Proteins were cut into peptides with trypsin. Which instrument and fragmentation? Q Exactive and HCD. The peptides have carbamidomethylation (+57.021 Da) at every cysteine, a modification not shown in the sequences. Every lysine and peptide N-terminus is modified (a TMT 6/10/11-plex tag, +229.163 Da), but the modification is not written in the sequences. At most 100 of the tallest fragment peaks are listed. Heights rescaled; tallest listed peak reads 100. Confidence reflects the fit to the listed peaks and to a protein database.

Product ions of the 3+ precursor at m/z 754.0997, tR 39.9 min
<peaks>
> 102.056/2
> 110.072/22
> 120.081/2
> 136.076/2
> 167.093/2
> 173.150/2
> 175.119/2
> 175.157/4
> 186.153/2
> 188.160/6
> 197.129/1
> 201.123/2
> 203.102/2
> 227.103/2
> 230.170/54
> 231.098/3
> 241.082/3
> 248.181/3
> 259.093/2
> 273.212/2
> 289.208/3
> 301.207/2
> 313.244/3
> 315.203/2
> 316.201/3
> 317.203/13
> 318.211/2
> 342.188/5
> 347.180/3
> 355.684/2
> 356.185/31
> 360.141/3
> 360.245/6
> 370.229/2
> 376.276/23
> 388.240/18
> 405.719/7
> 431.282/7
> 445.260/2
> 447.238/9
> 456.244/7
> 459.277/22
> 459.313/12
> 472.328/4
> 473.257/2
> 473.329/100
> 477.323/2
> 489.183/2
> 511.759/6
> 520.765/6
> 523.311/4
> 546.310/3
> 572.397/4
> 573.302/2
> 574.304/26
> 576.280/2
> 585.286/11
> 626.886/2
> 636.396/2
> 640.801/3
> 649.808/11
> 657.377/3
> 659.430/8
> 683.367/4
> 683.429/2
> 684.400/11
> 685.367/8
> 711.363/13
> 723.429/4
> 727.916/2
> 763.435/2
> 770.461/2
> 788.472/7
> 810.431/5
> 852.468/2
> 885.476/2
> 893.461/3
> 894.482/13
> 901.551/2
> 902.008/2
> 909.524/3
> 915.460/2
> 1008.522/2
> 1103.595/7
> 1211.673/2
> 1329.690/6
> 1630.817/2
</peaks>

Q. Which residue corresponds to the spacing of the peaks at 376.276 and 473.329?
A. Gap: 97.053 | Match: proline (P) | Residue mass: 97.053

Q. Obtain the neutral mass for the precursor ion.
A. Neutral mass: 2259.277 Da; formula: (m/z − 1.00728) × 3.

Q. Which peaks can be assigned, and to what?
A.
376.276 → y1
473.329 → y2
1008.522 → y7
317.203 → b1
388.240 → b2
459.277 → b3
685.367 → b5
626.886 → b8++
684.400 → b9++
727.916 → b10++
763.435 → b11++
894.482 → b13++
370.229 → b2-H2O
885.476 → b13-H2O++
289.208 → a1
360.245 → a2
431.282 → a3
657.377 → a5
683.429 → internal-PLKD
770.461 → internal-PLKDS
909.524 → internal-PEPLKD
102.056 → imm(E)
120.081 → imm(F)
230.170 → cleaved tag

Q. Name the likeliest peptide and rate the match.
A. SAAPEPLKDSAFDPK
Estimated confidence: 0.99
Competing matches: none

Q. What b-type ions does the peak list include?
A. b1, b2, b3, b5, b8, b9, b10, b11 and b13.